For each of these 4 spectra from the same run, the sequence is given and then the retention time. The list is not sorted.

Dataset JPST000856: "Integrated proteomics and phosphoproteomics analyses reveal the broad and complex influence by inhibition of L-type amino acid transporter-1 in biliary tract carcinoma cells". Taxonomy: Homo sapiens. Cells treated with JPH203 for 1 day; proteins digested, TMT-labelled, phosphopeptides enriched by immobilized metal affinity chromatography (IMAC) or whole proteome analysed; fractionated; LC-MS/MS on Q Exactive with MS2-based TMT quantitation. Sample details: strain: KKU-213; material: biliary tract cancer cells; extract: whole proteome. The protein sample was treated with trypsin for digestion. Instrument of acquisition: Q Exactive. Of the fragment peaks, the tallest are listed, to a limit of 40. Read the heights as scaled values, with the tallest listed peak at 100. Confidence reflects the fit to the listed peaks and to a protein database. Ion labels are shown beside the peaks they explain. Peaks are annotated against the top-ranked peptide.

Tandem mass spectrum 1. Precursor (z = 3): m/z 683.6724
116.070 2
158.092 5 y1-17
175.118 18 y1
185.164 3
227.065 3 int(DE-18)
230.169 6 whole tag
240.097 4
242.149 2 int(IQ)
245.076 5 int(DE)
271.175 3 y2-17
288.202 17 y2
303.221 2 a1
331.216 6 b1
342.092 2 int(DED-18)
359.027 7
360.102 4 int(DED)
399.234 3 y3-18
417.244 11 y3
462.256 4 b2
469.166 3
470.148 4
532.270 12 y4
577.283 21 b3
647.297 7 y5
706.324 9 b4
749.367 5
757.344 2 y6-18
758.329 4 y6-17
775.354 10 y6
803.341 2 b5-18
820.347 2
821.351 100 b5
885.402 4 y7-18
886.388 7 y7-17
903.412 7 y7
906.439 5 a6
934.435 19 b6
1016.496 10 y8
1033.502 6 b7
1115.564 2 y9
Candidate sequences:
1. (+229.16)-TMDEDIVIQQDDEIR (confidence 0.99)
RT: 95.4 min

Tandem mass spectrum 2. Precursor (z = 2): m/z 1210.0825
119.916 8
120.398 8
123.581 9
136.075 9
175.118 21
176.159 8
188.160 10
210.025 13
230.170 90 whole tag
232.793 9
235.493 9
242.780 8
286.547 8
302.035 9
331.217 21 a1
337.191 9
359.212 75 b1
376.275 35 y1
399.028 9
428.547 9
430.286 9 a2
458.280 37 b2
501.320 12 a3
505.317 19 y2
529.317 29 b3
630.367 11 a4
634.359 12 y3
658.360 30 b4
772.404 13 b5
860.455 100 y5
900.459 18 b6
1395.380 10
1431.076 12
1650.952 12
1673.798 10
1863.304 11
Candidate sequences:
1. (+229.16)-EVAENQQNQSSDPEEEK(+229.16) (confidence 0.99)
RT: 57.3 min

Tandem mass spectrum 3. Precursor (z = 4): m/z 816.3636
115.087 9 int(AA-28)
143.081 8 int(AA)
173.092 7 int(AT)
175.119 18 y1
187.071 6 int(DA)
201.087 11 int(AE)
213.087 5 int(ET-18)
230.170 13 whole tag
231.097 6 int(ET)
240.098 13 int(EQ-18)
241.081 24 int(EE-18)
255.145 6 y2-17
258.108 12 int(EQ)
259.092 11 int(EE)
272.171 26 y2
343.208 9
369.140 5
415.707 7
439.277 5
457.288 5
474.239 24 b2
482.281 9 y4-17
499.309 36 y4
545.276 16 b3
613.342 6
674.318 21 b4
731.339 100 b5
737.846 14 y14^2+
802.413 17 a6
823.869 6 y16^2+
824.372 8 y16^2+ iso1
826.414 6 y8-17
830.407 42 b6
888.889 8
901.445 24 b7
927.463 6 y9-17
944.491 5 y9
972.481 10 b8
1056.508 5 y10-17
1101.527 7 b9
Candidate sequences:
1. (+229.16)-EDAEGVAAEEEQEGDSGEQETGATDARPR (confidence 0.99)
RT: 68.8 min

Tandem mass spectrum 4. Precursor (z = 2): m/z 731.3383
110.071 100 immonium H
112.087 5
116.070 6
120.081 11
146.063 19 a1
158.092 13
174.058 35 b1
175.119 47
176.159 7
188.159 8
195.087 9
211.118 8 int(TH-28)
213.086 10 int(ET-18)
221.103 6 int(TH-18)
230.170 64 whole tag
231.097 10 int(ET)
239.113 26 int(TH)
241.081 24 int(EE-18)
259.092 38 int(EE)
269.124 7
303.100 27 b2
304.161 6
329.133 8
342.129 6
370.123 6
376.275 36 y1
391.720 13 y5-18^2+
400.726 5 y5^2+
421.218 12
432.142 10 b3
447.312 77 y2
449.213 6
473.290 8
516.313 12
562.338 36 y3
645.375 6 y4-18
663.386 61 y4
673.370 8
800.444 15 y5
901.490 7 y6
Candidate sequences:
1. (+42.01)-MEEETHTDAK(+229.16) (confidence 0.99)
RT: 52.7 min